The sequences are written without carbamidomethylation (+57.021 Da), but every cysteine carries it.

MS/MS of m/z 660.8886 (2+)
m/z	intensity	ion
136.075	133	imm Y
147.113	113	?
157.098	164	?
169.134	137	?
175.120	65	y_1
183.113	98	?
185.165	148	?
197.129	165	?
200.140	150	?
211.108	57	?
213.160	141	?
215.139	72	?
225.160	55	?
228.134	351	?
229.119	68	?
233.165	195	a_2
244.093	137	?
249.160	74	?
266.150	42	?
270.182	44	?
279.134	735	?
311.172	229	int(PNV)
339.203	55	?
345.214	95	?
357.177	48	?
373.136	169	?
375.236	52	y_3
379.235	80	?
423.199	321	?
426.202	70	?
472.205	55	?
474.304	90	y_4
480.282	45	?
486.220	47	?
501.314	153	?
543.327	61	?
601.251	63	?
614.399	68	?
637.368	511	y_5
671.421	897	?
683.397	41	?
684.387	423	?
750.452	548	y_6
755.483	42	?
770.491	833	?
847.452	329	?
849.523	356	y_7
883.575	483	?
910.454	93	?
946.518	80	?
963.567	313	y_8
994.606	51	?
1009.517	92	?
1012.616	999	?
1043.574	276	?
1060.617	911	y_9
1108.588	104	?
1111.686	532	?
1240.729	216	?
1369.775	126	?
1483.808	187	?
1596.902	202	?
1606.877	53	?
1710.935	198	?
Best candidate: FIPNVIYVSLR, probability 99%
PTMs: none | Formula: C64H101N15O15 | Monoisotopic mass: 1319.7602 Da | Bonds covered: 8 of 10 | Neutral mass: 1319.763 Da | Residues whose order the peaks leave open: F1-I2, S9-L10

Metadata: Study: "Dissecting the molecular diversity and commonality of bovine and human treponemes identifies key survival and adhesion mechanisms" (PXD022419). Experimental condition: organism: Treponema phagedenis; material: cell pellet. Enzymatic digestion was performed using trypsin. Mass spectrometer: Q Exactive.